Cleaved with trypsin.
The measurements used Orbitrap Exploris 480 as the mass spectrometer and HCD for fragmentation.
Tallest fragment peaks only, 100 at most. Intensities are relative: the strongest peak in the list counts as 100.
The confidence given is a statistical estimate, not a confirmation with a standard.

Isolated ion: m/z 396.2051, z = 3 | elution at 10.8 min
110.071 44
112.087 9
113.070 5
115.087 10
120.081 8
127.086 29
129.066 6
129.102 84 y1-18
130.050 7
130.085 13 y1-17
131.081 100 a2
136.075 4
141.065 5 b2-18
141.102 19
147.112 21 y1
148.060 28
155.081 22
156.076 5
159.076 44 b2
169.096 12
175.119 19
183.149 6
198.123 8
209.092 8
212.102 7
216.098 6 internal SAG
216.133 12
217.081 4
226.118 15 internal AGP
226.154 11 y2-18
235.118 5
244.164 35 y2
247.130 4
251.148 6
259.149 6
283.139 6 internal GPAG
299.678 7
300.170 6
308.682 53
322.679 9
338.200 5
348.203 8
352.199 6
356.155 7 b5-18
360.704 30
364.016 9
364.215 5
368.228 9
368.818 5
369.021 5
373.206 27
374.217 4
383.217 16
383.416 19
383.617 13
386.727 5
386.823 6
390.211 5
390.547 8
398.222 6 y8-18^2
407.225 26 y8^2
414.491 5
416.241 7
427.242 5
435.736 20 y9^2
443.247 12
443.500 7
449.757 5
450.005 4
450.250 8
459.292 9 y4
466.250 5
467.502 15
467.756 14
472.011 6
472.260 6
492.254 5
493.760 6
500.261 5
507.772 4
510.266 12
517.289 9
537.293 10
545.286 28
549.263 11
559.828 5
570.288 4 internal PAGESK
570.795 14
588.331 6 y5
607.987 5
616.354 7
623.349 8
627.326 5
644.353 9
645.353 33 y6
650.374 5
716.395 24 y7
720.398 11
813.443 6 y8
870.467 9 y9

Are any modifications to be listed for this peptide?
Nope.

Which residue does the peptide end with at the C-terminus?
Lysine [K].

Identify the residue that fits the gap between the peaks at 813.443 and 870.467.
Delta = 57.024; match: glycine (G) (residue mass 57.021).

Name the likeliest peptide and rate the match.
SASAGPAGESKPK [0.99]

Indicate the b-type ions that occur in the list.
b2.